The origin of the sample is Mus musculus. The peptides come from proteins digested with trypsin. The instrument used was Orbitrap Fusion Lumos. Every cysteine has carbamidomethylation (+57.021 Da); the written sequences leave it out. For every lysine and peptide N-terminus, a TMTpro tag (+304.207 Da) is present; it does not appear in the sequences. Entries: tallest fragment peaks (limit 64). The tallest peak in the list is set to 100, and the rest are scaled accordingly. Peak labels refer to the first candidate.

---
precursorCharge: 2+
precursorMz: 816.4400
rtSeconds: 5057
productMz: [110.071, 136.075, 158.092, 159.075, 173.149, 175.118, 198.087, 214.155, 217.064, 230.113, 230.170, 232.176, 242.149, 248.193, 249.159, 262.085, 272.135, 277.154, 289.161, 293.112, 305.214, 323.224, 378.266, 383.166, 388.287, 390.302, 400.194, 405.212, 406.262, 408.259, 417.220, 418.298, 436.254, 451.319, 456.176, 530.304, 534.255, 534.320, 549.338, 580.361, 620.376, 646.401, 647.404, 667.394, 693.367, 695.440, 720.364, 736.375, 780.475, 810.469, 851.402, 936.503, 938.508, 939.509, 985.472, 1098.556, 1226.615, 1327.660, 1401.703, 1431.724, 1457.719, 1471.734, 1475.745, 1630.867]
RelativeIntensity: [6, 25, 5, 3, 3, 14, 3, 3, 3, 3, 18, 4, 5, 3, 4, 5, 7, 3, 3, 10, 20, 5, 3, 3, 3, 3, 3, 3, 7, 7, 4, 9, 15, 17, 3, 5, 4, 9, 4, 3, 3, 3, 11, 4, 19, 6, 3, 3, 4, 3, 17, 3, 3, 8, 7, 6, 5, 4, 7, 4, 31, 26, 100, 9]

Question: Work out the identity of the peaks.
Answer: 175.118 [y1]; 289.161 [y2]; 417.220 [y3]; 530.304 [y4]; 693.367 [y5]; 985.472 [y7]; 1098.556 [y8]; 1226.615 [y9]; 406.262 [b1]; 534.320 [b2]; 647.404 [b3]; 810.469 [b4]; 939.509 [b5]; 158.092 [y1-NH3]; 272.135 [y2-NH3]; 400.194 [y3-NH3]; 378.266 [a1]; 405.212 [int. QLY]; 456.176 [int. YEY]; 534.255 [int. QLYE]; 136.075 [imm(Y)]; 305.214 [tag ion]

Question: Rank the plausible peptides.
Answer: TQLYEYLQNR - 0.99

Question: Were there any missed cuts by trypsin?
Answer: No, none.

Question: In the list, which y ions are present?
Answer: y1, y2, y3, y4, y5, y7, y8 and y9.